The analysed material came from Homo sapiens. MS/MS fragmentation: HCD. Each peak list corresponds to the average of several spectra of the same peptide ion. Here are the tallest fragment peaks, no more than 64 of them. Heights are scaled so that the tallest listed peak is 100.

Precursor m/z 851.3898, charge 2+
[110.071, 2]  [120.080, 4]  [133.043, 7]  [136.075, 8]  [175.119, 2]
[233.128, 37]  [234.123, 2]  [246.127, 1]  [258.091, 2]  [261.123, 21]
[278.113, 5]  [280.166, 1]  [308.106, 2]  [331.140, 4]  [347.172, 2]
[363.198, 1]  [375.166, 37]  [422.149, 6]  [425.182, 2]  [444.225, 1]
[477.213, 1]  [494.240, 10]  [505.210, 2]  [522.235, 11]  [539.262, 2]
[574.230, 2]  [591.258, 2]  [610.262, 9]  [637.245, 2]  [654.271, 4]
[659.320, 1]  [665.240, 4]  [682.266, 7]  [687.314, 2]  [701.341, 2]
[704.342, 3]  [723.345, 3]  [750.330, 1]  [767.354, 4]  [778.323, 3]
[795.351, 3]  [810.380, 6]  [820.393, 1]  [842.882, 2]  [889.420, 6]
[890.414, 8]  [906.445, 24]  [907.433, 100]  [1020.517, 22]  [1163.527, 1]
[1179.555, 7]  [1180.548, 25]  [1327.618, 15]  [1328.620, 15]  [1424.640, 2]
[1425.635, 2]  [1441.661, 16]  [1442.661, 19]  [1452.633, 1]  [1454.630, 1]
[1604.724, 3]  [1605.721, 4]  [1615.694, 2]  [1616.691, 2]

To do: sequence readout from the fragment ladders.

The 2+ precursor ion, m/z 851.3898, has neutral mass 1700.765 Da.

The y-ion series, read from the C-terminus, with a start of 19.018 (water plus a proton):
y? 363.198: +344.180 = a gap, not read here
y? 610.262: +247.064 = a gap, not read here
y? 723.345: +113.083 = L/I
y? 810.380: +87.035 = S
y? 907.433: +97.053 = P
y? 1020.517: +113.084 = L/I
y? 1180.548: +160.031 = a gap, perhaps C + G
y? 1327.618: +147.070 = F
y? 1441.661: +114.043 = N
y? 1604.724: +163.063 = Y
End of the y ladder to MH+: 97.05 = P

b ladder from the N-terminus, baseline proton = 1.007:
b2 261.123: +260.116 = a gap, perhaps L/I + M(+15.99), or P + Y
b3 375.166: +114.043 = N
b4 522.235: +147.069 = F
b? 682.266: +160.031 = a gap, perhaps C + G
b? 795.351: +113.085 = L/I
b? 1179.555: +384.204 = a gap, not read here

Joining the ladders at b 1179.555 and y 610.262: 87.04 = S
Joining the ladders at b 1179.555 and y 363.198: 160.03 = a gap, perhaps C + G

Combined: PYNF[gap 160.031]LPSLS[gap 160.03][gap 344.180]. These steps give only the mass of each gap. L stands for leucine or isoleucine, which have the same mass.

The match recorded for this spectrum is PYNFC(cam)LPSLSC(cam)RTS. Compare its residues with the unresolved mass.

C(cam) accounts for the 160.031 gap (calc. 160.031).
C(cam) accounts for the 160.03 gap (calc. 160.031).
RTS accounts for the 344.180 gap (calc. 344.181).
Peptide mass: 1700.765 Da (calculated).

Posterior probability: 99%
Assigned peaks: imm. F 120.080 | imm. C(cam) 133.043 | imm. Y 136.075 | a2 233.128 | b2 261.123 | YN internal 278.113 | FC(cam) internal 308.106 | a3 347.172 | y3 363.198 | b3 375.166 | NFC(cam) internal 422.149 | YNF internal 425.182 | a4 494.240 | b4-NH3 505.210 | b4 522.235 | y5 610.262 | a5 654.271 | b5-NH3 665.240 | b5 682.266 | PSLSC(cam)R internal 701.341 | y6 723.345 | a6 767.354 | b6-NH3 778.323 | b6 795.351 | y7 810.380 | parent-NH3 2+ 842.882 | y8-H2O 889.420 | y8-NH3 890.414 | y8 907.433 | y9 1020.517 | y10-NH3 1163.527 | b10 1179.555 | y10 1180.548 | y11 1327.618 | y11 M+1 1328.620 | y12-NH3 1424.640 | y12-NH3 M+1 1425.635 | y12 1441.661 | y12 M+1 1442.661 | y13 1604.724 | y13 M+1 1605.721